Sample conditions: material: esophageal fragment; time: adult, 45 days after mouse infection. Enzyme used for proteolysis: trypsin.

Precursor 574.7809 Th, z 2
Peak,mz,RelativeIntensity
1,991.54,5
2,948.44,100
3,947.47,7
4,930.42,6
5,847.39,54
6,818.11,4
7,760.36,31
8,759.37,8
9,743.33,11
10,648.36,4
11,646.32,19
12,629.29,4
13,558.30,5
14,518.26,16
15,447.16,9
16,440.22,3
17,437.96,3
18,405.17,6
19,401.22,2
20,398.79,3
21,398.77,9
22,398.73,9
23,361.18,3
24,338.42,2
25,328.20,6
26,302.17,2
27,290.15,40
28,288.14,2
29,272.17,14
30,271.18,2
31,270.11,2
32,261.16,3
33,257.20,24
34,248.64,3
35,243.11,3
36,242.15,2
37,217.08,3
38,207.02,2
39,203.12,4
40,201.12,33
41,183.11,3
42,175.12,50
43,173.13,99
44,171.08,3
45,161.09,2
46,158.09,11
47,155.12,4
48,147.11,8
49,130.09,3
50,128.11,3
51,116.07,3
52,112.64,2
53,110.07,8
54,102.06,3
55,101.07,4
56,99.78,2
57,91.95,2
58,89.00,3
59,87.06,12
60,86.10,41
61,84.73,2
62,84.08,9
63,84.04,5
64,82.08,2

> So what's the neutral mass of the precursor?
Take the m/z, subtract 1.00728, multiply what remains by 2, and you get 1147.547 Da.

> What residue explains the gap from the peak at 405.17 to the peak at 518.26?
The gap is 113.09, which matches leucine or isoleucine (L/I), residue mass 113.08.

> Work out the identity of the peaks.
84.04 = immonium Q-17, 86.10 = immonium L/I, 87.06 = immonium N, 101.07 = immonium Q, 158.09 = y1-17, 173.13 = a2, 175.12 = y1, 183.11 = b2-18, 201.12 = b2, 242.15 = int(QI), 243.11 = int(NQ), 290.15 = y2, 302.17 = b3, 405.17 = y3, 518.26 = y4, 629.29 = y5-17, 646.32 = y5, 743.33 = y6-17, 760.36 = y6, 847.39 = y7, 930.42 = y8-18, 948.44 = y8

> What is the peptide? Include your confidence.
{"SLTSNQIDDR": "high, 99%"}

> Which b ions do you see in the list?
b2 and b3.

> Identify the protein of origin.
ANK_REP_REGION domain-containing protein (A0A3Q0KTA7), residues 419 to 428; it is shared, with other genes numbering 1.

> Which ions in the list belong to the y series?
y1, y2, y3, y4, y5, y6, y7 and y8.